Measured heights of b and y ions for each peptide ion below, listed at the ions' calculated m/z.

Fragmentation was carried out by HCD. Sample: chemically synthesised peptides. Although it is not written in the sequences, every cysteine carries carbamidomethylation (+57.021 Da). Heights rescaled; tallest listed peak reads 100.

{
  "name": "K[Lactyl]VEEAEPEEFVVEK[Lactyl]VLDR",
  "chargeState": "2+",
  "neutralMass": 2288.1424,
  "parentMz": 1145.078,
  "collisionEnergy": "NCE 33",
  "masses": [175.119, 290.146, 300.192, 403.230, 429.234, 502.298, 558.277, 629.314, 702.414, 758.357, 766.404, 831.457, 855.409, 930.525, 984.452, 1029.594, 1113.495, 1176.662, 1260.563, 1305.705, 1434.747, 1531.800, 1660.843, 1731.880, 1860.923, 1989.965],
  "heights": [17, 4, 26, 8, 25, 7, 10, 8, 13, 5, 1, 12, 1, 15, 1, 10, 1, 12, 1, 8, 4, 100, 15, 11, 4, 5],
  "annotation": ["y1+", "y2+", "b2+", "y3+", "b3+", "y4+", "b4+", "b5+", "y5+", "b6+", "y12++", "y6+", "b7+", "y7+", "b8+", "y8+", "b9+", "y9+", "b10+", "y10+", "y11+", "y12+", "y13+", "y14+", "y15+", "y16+"]
}

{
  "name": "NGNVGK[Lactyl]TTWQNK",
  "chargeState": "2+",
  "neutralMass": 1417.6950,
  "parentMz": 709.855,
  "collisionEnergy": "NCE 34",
  "masses": [147.113, 172.072, 261.156, 372.188, 389.214, 567.301, 575.294, 579.781, 624.323, 652.833, 676.341, 777.389, 977.505, 1030.495, 1034.526, 1133.595, 1272.597],
  "heights": [61, 5, 23, 22, 17, 6, 18, 4, 22, 3, 14, 38, 15, 6, 100, 11, 5],
  "annotation": ["y1+", "b2+", "y2+", "b7++", "y3+", "y9++", "y4+", "b10++", "y10++", "y11++", "y5+", "y6+", "y7+", "b9+", "y8+", "y9+", "b11+"]
}

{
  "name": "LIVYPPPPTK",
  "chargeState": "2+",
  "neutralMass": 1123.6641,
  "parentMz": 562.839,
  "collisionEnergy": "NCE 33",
  "masses": [147.113, 227.175, 248.160, 270.163, 318.689, 326.244, 345.213, 400.221, 442.266, 539.319, 636.372, 799.435, 898.503],
  "heights": [10, 70, 1, 3, 23, 20, 7, 8, 34, 46, 100, 22, 18],
  "annotation": ["y1+", "b2+", "y2+", "y5++", "y6++", "b3+", "y3+", "y7++", "y4+", "y5+", "y6+", "y7+", "y8+"]
}

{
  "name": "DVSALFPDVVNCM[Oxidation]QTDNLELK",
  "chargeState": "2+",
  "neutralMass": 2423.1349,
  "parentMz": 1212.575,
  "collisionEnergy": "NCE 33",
  "masses": [147.113, 215.103, 260.197, 302.135, 373.172, 389.239, 486.256, 616.366, 633.324, 731.393, 832.441, 1043.541],
  "heights": [29, 63, 20, 29, 100, 15, 63, 21, 9, 20, 25, 9],
  "annotation": ["y1+", "b2+", "y2+", "b3+", "b4+", "y3+", "b5+", "y5+", "b6+", "y6+", "y7+", "b10+"]
}

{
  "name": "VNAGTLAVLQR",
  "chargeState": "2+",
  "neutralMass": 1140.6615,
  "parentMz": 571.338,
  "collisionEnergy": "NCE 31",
  "masses": [175.119, 214.119, 285.156, 303.178, 342.177, 416.262, 515.330, 586.367, 699.451, 726.414, 800.499, 839.499, 857.520, 928.557, 1042.600],
  "heights": [60, 100, 23, 8, 9, 32, 27, 60, 70, 3, 27, 10, 66, 82, 15],
  "annotation": ["y1+", "b2+", "b3+", "y2+", "b4+", "y3+", "y4+", "y5+", "y6+", "b8+", "y7+", "b9+", "y8+", "y9+", "y10+"]
}